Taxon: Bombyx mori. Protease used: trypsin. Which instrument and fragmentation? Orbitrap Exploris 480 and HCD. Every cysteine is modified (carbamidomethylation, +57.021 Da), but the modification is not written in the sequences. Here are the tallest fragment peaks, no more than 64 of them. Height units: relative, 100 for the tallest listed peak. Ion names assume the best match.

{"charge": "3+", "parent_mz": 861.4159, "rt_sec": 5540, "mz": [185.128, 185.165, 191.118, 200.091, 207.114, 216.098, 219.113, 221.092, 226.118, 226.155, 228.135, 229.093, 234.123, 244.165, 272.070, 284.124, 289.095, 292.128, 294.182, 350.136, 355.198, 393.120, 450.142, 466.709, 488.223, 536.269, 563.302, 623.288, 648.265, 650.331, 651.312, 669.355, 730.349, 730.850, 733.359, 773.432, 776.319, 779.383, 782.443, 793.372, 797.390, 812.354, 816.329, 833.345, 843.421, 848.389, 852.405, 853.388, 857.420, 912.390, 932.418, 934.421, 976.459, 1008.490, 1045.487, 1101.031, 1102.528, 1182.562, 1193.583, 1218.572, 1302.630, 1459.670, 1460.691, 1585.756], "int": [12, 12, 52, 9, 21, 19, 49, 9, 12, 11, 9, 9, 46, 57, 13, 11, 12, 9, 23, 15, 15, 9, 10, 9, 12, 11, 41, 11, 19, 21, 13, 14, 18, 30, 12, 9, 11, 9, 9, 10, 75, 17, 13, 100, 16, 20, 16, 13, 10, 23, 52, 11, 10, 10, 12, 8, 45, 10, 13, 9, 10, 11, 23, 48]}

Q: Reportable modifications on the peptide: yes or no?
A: No.

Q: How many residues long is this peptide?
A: A total of 24 residues.

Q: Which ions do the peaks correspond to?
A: 833.345 y7, 244.165 y2, 932.418 y8, 191.118 a2, 219.113 b2, 1585.756 y15, 1102.528 y10, 648.265 y5, 350.136 internal-YGE, 355.198 y3-H2O, 816.329 y7-NH3, 1045.487 y9, 289.095 internal-QC, 284.124 internal-PGE, 776.319 y6, 226.155 y2-H2O, 1182.562 y22(2+), 793.372 y15(2+), 857.420 y16(2+), 1302.630 y12, 292.128 internal-AYG, 221.092 internal-YG, 466.709 y8(2+), 1218.572 b23(2+), 1101.031 y21(2+)

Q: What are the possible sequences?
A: FAYGEMGLKPGESLGLVGQCDEPK - 0.99